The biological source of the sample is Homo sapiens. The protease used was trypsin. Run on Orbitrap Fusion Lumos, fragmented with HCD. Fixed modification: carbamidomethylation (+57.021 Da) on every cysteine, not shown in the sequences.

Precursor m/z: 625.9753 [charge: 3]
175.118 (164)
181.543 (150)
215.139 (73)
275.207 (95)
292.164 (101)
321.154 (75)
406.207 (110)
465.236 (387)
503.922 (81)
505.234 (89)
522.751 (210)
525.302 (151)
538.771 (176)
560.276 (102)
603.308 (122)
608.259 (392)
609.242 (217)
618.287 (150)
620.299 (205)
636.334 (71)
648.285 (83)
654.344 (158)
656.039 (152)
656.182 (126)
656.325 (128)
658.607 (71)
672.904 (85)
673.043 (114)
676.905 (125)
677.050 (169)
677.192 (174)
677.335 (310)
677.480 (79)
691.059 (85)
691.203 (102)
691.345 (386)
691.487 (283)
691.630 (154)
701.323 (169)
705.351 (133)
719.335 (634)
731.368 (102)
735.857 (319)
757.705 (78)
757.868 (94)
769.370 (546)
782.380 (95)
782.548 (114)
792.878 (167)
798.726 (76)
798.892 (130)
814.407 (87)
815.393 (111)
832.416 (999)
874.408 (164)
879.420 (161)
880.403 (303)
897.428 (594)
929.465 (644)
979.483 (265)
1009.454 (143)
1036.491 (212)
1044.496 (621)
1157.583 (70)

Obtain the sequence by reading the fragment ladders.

The precursor sits at m/z 625.9753 with charge 3+, so the neutral mass is 1874.904 Da.

The y-ion series, read from the C-terminus, with a start of 19.018 (water plus a proton):
y2 275.207: +256.189 = a gap consistent with K + K
y4 525.302: +250.095 = a gap consistent with S + Y
y5 654.344: +129.042 = E
y6 769.370: +115.026 = D
y7 897.428: +128.058 = Q
y8 1044.496: +147.068 = F
y9 1157.583: +113.087 = L/I
Gap from the last y ion to MH+: 718.33 = a gap that this step does not resolve

The b series is read from the N-terminus and starts from a proton (1.007):
b2 292.164: +291.157 = a gap consistent with K + Y
b3 406.207: +114.043 = N
b5 618.287: +212.080 = a gap consistent with D + P
b6 719.335: +101.048 = T
b7 832.416: +113.081 = L/I
b8 979.483: +147.067 = F

The steps fix [291.157]N[212.080]TLFQDE[250.095][256.189], where a mass stands for residues that they leave open. Any L could be I.

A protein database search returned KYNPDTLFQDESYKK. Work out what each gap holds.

- KY: calculated 291.158, observed 291.157
- PD: calculated 212.080, observed 212.080
- SY: calculated 250.095, observed 250.095
- KK: calculated 256.190, observed 256.189
Its calculated mass is 1874.905 Da, and the precursor gives 1874.904.

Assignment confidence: 0.99
Peaks accounted for:
215.139: internal-TL
275.207: y2
292.164: b2
406.207: b3
522.751: y8 2+
525.302: y4
618.287: b5
620.299: precursor-NH3 3+
636.334: y5-H2O
654.344: y5
701.323: b6-H2O
719.335: b6
735.857: y12 2+
769.370: y6
792.878: y13 2+
814.407: b7-H2O
815.393: b7-NH3
832.416: b7
874.408: y14 2+
879.420: y7-H2O
880.403: y7-NH3
897.428: y7
979.483: b8
1044.496: y8
1157.583: y9